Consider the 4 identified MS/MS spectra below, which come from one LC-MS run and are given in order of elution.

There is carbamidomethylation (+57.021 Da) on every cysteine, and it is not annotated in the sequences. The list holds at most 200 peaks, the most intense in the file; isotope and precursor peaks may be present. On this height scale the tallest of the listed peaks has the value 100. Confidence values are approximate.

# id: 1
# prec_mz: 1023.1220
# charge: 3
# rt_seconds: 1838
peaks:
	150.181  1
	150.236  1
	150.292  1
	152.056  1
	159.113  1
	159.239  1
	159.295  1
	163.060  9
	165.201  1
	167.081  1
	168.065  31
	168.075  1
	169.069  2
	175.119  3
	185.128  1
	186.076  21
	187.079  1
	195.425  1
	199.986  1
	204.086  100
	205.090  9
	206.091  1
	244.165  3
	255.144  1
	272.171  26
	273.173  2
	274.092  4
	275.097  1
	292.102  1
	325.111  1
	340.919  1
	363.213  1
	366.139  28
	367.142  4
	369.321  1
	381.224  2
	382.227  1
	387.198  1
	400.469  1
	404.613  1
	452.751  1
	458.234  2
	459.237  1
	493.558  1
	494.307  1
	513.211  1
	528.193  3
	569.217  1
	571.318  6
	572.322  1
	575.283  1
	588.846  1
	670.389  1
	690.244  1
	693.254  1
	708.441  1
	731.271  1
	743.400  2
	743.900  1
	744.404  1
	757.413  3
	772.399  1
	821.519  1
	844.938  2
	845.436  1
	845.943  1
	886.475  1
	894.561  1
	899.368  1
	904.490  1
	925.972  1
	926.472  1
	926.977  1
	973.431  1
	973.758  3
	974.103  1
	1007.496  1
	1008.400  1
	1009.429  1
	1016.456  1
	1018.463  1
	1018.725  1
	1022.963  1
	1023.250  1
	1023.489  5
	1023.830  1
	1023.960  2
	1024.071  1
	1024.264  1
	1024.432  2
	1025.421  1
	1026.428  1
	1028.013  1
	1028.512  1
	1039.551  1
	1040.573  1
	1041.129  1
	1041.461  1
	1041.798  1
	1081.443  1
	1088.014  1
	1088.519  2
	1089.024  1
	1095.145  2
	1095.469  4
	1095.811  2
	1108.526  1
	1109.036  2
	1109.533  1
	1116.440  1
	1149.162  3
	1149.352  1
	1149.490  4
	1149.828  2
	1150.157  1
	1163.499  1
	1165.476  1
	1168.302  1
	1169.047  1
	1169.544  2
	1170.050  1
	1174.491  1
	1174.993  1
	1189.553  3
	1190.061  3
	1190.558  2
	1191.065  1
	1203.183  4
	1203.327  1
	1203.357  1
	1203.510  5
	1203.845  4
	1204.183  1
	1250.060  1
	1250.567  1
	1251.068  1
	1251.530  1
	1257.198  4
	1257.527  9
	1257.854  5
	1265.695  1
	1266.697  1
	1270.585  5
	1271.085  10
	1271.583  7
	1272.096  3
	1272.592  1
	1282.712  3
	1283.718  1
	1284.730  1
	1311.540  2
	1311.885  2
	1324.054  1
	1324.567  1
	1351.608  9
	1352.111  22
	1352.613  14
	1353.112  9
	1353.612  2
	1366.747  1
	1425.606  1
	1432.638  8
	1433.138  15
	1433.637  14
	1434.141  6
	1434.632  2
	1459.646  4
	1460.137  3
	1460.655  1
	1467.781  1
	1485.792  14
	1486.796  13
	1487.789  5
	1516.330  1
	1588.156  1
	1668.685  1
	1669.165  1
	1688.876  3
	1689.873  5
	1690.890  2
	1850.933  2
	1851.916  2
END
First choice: AEFN[Glycan:HexNAc4Hex6]ITLIHPK
Confidence in the match: 90%
Precursor mass error: +0.5 ppm
Peaks accounted for:
m/z 168.065: oxonium HexNAc-2H2O
m/z 169.069: oxonium HexNAc-2H2O isotope
m/z 186.076: oxonium HexNAc-H2O
m/z 187.079: oxonium HexNAc-H2O isotope
m/z 204.086: oxonium HexNAc
m/z 205.090: oxonium HexNAc isotope
m/z 206.091: oxonium HexNAc 2nd isotope
m/z 244.165: y2
m/z 363.213: y3-H2O
m/z 366.139: oxonium HexHexNAc
m/z 367.142: oxonium HexHexNAc isotope
m/z 381.224: y3
m/z 382.227: y3 isotope
m/z 528.193: oxonium Hex2HexNAc
m/z 708.441: y6
m/z 743.400: Y1^2
m/z 743.900: Y1^2 isotope
m/z 744.404: Y1^2 2nd isotope
m/z 844.938: Y2^2
m/z 845.436: Y2^2 isotope
m/z 845.943: Y2^2 2nd isotope
m/z 1039.551: b9
m/z 1282.712: Y0
m/z 1283.718: Y0 isotope
m/z 1284.730: Y0 2nd isotope
m/z 1485.792: Y1
m/z 1486.796: Y1 isotope
m/z 1487.789: Y1 2nd isotope
m/z 1688.876: Y2
m/z 1689.873: Y2 isotope
m/z 1690.890: Y2 2nd isotope
m/z 1850.933: Y3

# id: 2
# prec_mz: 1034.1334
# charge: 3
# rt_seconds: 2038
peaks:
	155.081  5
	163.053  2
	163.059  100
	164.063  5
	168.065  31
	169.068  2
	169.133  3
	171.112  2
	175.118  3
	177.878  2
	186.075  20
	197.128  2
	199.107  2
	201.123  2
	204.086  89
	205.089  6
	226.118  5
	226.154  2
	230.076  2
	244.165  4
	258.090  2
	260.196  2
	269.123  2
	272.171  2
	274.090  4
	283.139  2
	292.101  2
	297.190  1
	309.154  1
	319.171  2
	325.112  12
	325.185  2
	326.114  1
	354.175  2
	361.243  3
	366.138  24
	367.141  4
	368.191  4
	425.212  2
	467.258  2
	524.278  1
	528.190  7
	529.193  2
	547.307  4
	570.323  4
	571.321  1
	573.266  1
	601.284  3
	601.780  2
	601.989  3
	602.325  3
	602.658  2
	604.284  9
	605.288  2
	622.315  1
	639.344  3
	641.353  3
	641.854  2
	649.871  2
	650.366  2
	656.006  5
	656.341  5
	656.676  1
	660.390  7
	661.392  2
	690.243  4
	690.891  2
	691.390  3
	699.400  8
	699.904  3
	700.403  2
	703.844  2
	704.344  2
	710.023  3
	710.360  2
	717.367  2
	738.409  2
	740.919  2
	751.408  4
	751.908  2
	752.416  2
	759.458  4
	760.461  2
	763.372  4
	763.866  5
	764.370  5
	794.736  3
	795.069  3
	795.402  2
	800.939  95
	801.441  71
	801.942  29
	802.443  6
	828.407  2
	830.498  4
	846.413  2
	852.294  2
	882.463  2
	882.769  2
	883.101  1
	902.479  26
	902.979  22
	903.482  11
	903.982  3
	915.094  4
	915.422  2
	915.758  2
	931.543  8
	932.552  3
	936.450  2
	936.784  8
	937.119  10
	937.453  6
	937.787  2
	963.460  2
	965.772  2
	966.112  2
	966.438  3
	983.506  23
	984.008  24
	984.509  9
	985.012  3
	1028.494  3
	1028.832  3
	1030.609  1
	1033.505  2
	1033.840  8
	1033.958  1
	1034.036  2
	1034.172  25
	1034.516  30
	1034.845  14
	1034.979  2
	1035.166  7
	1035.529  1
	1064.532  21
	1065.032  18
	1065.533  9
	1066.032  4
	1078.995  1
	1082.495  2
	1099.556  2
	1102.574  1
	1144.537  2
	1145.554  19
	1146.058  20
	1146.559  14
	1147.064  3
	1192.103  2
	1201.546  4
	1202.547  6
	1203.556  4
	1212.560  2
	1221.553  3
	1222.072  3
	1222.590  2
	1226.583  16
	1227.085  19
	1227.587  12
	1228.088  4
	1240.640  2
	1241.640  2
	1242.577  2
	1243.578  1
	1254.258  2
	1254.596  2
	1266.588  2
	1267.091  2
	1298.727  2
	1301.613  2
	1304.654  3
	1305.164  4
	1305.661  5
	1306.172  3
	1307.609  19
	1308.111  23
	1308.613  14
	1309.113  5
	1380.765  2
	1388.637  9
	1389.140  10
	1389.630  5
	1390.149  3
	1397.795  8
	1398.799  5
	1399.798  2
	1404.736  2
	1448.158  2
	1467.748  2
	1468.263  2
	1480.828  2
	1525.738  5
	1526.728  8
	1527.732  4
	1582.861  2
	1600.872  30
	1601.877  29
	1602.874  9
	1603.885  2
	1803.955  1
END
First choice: VPGNVTAVLGETLK carrying about 1703 Da of N-glycan of unsettled composition
Confidence in the match: 90%
Peaks accounted for:
m/z 155.081: internal PG
m/z 168.065: oxonium HexNAc-2H2O
m/z 169.068: oxonium HexNAc-2H2O isotope
m/z 169.133: a2
m/z 171.112: internal AV
m/z 186.075: oxonium HexNAc-H2O
m/z 197.128: b2
m/z 201.123: internal VT
m/z 204.086: oxonium HexNAc
m/z 205.089: oxonium HexNAc isotope
m/z 226.154: a3
m/z 269.123: internal PGN
m/z 361.243: y3
m/z 366.138: oxonium HexHexNAc
m/z 367.141: oxonium HexHexNAc isotope
m/z 368.191: b4
m/z 467.258: b5
m/z 528.190: oxonium Hex2HexNAc
m/z 529.193: oxonium Hex2HexNAc isotope
m/z 547.307: y5
m/z 601.989: Y2^3
m/z 602.325: Y2^3 isotope
m/z 602.658: Y2^3 2nd isotope
m/z 639.344: b7
m/z 641.353: y13-NH3^2
m/z 641.854: y13-NH3^2 isotope
m/z 649.871: y13^2
m/z 650.366: y13^2 isotope
m/z 656.006: Y3^3
m/z 656.341: Y3^3 isotope
m/z 656.676: Y3^3 2nd isotope
m/z 660.390: y6
m/z 661.392: y6 isotope
m/z 699.400: Y0^2
m/z 699.904: Y0^2 isotope
m/z 700.403: Y0^2 2nd isotope
m/z 710.023: Y4^3
m/z 710.360: Y4^3 isotope
m/z 738.409: b8
m/z 759.458: y7
m/z 760.461: y7 isotope
m/z 800.939: Y1^2
m/z 801.441: Y1^2 isotope
m/z 801.942: Y1^2 2nd isotope
m/z 802.443: Y1^2 3rd isotope
m/z 830.498: y8
m/z 902.479: Y2^2
m/z 902.979: Y2^2 isotope
m/z 903.482: Y2^2 2nd isotope
m/z 903.982: Y2^2 3rd isotope
m/z 931.543: y9
m/z 932.552: y9 isotope
m/z 983.506: Y3^2
m/z 984.008: Y3^2 isotope
m/z 984.509: Y3^2 2nd isotope
m/z 985.012: Y3^2 3rd isotope
m/z 1064.532: Y4^2
m/z 1065.032: Y4^2 isotope
m/z 1065.533: Y4^2 2nd isotope
m/z 1066.032: Y4^2 3rd isotope
m/z 1145.554: Y5^2
m/z 1146.058: Y5^2 isotope
m/z 1146.559: Y5^2 2nd isotope
m/z 1147.064: Y5^2 3rd isotope
m/z 1298.727: y13
m/z 1397.795: Y0
m/z 1398.799: Y0 isotope
m/z 1399.798: Y0 2nd isotope
m/z 1600.872: Y1
m/z 1601.877: Y1 isotope
m/z 1602.874: Y1 2nd isotope
m/z 1603.885: Y1 3rd isotope

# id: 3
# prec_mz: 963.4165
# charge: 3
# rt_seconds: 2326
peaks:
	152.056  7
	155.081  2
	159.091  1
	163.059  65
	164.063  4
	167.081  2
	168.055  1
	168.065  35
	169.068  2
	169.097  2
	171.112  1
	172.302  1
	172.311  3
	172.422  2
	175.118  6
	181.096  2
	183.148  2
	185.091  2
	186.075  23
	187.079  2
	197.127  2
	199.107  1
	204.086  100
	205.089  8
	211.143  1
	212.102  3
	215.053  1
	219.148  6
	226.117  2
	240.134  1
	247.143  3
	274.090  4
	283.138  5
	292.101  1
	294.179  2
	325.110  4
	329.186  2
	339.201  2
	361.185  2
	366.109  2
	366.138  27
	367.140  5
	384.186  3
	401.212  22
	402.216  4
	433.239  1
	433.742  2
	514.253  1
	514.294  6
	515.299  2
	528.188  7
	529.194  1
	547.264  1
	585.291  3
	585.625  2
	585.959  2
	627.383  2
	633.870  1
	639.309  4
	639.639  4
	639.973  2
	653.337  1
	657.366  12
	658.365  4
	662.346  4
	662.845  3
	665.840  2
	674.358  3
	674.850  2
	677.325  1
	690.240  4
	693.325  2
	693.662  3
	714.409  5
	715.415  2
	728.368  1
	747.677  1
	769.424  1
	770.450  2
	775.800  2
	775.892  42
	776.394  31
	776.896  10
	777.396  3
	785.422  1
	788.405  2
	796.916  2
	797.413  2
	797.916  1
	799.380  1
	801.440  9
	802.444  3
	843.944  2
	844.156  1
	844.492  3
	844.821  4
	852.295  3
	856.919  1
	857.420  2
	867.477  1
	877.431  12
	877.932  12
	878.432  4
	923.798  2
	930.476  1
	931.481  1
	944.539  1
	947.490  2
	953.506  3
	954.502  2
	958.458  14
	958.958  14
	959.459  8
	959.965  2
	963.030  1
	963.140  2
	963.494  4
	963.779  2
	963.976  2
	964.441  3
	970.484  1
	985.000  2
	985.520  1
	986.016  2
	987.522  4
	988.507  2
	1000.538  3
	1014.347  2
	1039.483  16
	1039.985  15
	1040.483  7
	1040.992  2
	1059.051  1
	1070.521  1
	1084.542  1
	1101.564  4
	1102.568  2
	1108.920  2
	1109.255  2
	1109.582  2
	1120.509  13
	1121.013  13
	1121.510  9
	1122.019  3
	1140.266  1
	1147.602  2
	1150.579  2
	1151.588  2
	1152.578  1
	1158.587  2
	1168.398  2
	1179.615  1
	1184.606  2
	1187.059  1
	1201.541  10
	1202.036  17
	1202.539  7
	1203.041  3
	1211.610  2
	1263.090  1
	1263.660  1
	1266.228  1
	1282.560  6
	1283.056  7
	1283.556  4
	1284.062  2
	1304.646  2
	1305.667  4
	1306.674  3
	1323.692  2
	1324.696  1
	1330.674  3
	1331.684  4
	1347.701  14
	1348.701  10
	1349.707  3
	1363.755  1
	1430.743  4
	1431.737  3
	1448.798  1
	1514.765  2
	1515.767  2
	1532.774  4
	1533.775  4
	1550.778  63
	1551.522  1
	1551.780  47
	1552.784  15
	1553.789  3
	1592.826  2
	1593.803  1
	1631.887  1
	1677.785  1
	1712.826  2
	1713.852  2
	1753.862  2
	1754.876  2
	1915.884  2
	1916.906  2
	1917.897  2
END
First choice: FVNWSSLLPER, glycosylated (about 1541 Da of glycan, composition uncertain)
Confidence in the match: 90%
Peaks accounted for:
m/z 159.091: W immonium
m/z 168.065: oxonium HexNAc-2H2O
m/z 169.068: oxonium HexNAc-2H2O isotope
m/z 175.118: y1
m/z 183.148: internal LP-CO
m/z 186.075: oxonium HexNAc-H2O
m/z 187.079: oxonium HexNAc-H2O isotope
m/z 204.086: oxonium HexNAc
m/z 205.089: oxonium HexNAc isotope
m/z 211.143: internal LP
m/z 219.148: a2
m/z 247.143: b2
m/z 361.185: b3
m/z 366.138: oxonium HexHexNAc
m/z 367.140: oxonium HexHexNAc isotope
m/z 384.186: y3-NH3
m/z 401.212: y3
m/z 402.216: y3 isotope
m/z 514.294: y4
m/z 515.299: y4 isotope
m/z 528.188: oxonium Hex2HexNAc
m/z 529.194: oxonium Hex2HexNAc isotope
m/z 585.291: Y2^3
m/z 585.625: Y2^3 isotope
m/z 585.959: Y2^3 2nd isotope
m/z 627.383: y5
m/z 639.309: Y3^3
m/z 639.639: Y3^3 isotope
m/z 639.973: Y3^3 2nd isotope
m/z 674.358: Y0^2
m/z 693.325: Y4^3
m/z 693.662: Y4^3 isotope
m/z 714.409: y6
m/z 715.415: y6 isotope
m/z 775.892: Y1^2
m/z 776.394: Y1^2 isotope
m/z 776.896: Y1^2 2nd isotope
m/z 777.396: Y1^2 3rd isotope
m/z 801.440: y7
m/z 802.444: y7 isotope
m/z 877.431: Y2^2
m/z 877.932: Y2^2 isotope
m/z 878.432: Y2^2 2nd isotope
m/z 947.490: b8
m/z 958.458: Y3^2
m/z 958.958: Y3^2 isotope
m/z 959.459: Y3^2 2nd isotope
m/z 959.965: Y3^2 3rd isotope
m/z 987.522: y8
m/z 1039.483: Y4^2
m/z 1039.985: Y4^2 isotope
m/z 1040.483: Y4^2 2nd isotope
m/z 1040.992: Y4^2 3rd isotope
m/z 1101.564: y9
m/z 1102.568: y9 isotope
m/z 1120.509: Y5^2
m/z 1121.013: Y5^2 isotope
m/z 1121.510: Y5^2 2nd isotope
m/z 1122.019: Y5^2 3rd isotope
m/z 1347.701: Y0
m/z 1348.701: Y0 isotope
m/z 1349.707: Y0 2nd isotope
m/z 1550.778: Y1
m/z 1551.780: Y1 isotope
m/z 1552.784: Y1 2nd isotope
m/z 1553.789: Y1 3rd isotope
m/z 1753.862: Y2
m/z 1754.876: Y2 isotope

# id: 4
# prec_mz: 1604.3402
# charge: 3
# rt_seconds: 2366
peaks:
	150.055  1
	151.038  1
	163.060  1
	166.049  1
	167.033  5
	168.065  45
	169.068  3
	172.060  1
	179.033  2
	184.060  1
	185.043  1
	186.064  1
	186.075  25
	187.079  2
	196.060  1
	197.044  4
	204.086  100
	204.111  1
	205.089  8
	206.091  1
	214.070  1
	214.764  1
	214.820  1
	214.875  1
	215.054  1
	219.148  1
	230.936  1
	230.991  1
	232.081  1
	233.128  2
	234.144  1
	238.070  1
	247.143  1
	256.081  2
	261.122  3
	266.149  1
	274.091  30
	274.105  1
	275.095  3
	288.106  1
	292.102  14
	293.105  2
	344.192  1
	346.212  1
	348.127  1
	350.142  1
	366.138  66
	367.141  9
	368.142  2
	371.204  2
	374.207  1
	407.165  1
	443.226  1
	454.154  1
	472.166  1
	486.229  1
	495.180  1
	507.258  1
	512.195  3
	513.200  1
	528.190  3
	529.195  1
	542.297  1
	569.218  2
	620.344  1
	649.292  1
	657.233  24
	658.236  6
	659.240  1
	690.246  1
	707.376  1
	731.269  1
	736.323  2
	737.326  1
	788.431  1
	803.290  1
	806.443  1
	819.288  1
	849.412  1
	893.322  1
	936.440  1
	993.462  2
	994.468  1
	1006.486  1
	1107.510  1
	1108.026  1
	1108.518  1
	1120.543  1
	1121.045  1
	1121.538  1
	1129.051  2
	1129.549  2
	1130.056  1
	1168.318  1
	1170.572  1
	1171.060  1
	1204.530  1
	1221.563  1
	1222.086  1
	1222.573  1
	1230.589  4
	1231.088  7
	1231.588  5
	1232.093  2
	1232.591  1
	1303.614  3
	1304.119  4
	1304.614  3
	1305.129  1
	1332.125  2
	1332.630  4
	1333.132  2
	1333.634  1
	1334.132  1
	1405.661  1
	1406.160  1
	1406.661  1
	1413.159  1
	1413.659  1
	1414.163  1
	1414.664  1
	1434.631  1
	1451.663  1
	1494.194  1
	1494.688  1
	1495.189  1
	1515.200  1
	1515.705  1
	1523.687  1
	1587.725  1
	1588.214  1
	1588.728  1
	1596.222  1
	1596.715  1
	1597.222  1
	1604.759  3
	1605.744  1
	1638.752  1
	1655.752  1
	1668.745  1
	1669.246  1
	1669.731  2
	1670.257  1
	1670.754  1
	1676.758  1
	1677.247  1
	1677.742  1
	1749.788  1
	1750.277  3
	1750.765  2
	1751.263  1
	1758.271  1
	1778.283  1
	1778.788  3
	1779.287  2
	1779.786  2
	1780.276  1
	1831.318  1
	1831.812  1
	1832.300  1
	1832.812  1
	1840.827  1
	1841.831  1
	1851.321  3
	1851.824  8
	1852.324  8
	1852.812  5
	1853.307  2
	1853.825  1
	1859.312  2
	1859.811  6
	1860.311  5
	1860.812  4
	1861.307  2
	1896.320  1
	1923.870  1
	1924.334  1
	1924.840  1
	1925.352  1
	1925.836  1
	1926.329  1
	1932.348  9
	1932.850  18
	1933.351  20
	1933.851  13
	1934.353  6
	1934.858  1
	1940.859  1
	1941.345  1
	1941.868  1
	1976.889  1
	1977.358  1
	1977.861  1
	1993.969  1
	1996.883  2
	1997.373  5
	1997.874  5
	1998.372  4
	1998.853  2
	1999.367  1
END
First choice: VFPYISVMVNN[Glycan:HexNAc5Hex5Fuc1NeuAc2]GSLSYDHSK
Confidence in the match: 90%
Precursor mass error: +0.1 ppm
Peaks accounted for:
m/z 168.065: oxonium HexNAc-2H2O
m/z 169.068: oxonium HexNAc-2H2O isotope
m/z 186.075: oxonium HexNAc-H2O
m/z 187.079: oxonium HexNAc-H2O isotope
m/z 204.086: oxonium HexNAc
m/z 205.089: oxonium HexNAc isotope
m/z 206.091: oxonium HexNAc 2nd isotope
m/z 233.128: internal PY-CO
m/z 247.143: b2
m/z 261.122: internal PY
m/z 274.091: oxonium NeuAc-H2O
m/z 275.095: oxonium NeuAc-H2O isotope
m/z 292.102: oxonium NeuAc
m/z 293.105: oxonium NeuAc isotope
m/z 366.138: oxonium HexHexNAc
m/z 367.141: oxonium HexHexNAc isotope
m/z 368.142: oxonium HexHexNAc 2nd isotope
m/z 371.204: y3
m/z 374.207: internal PYI
m/z 512.195: oxonium HexHexNAcFuc
m/z 513.200: oxonium HexHexNAcFuc isotope
m/z 528.190: oxonium Hex2HexNAc
m/z 529.195: oxonium Hex2HexNAc isotope
m/z 657.233: oxonium HexHexNAcNeuAc
m/z 658.236: oxonium HexHexNAcNeuAc isotope
m/z 659.240: oxonium HexHexNAcNeuAc 2nd isotope
m/z 736.323: y6
m/z 737.326: y6 isotope
m/z 993.462: y9
m/z 994.468: y9 isotope
m/z 1107.510: y10
m/z 1108.518: y10 isotope
m/z 1129.051: Y0^2
m/z 1129.549: Y0^2 isotope
m/z 1130.056: Y0^2 2nd isotope
m/z 1221.563: y11
m/z 1222.573: y11 isotope
m/z 1230.589: Y1^2
m/z 1231.088: Y1^2 isotope
m/z 1231.588: Y1^2 2nd isotope
m/z 1232.093: Y1^2 3rd isotope
m/z 1303.614: y12-NH3
m/z 1304.614: y12-NH3 isotope
m/z 1332.125: Y2^2
m/z 1332.630: Y2^2 isotope
m/z 1333.132: Y2^2 2nd isotope
m/z 1333.634: Y2^2 3rd isotope

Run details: Protease used: trypsin. The data were collected using HCD fragmentation.